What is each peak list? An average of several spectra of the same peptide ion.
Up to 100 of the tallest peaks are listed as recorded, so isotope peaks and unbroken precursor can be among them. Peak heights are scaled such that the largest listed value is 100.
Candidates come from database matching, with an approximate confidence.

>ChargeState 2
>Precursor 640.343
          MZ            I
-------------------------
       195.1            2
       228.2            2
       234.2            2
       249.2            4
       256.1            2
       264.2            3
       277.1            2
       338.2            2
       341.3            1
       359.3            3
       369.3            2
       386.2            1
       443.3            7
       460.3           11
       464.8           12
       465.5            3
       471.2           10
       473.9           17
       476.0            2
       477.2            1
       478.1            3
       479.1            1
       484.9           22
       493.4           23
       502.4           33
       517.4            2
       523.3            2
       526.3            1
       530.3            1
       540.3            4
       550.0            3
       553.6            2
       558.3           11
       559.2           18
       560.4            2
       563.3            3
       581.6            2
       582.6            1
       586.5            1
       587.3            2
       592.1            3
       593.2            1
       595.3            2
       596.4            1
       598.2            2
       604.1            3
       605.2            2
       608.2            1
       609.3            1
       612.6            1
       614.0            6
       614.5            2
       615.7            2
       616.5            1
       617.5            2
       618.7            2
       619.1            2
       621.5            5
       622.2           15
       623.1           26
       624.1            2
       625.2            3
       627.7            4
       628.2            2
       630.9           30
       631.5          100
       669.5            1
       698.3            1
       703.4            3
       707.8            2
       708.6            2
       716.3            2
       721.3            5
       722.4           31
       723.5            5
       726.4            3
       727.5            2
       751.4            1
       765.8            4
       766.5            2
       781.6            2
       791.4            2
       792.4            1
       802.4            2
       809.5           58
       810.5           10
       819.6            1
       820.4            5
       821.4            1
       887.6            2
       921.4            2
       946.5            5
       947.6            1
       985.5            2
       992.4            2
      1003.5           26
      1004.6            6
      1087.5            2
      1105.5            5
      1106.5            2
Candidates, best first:
1. YLGHSYVTAIR (prob. 0.99)
Chemical formula: C59H90N16O16 | Intensity explained: 64% | Bond coverage: 9 of 10 | Source protein: Serotransferrin (Tf, P12346) | Location: 333-343 | Organism: Rattus norvegicus
Peak assignments: 249.2 a2, 359.3 y3, 460.3 y4, 464.8 y8-H2O++, 471.2 b4, 473.9 y8++, 493.4 y9-H2O++, 502.4 y9++, 540.3 b5-H2O, 558.3 b5, 559.2 y5 or y10++, 631.5 precursor-H2O++, 703.4 b6-H2O, 721.3 b6, 722.4 y6, 723.5 y6 M+1, 791.4 y7-H2O, 802.4 b7-H2O, 809.5 y7, 810.5 y7 M+1, 820.4 b7, 821.4 b7 M+1, 946.5 y8, 947.6 y8 M+1, 985.5 y9-H2O, 992.4 b9, 1003.5 y9, 1004.6 y9 M+1, 1105.5 b10, 1106.5 b10 M+1

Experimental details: Origin (species): Rattus norvegicus. Spectra were acquired by CID fragmentation. Fragments were measured at unit resolution, so match them within 0.5 m/z.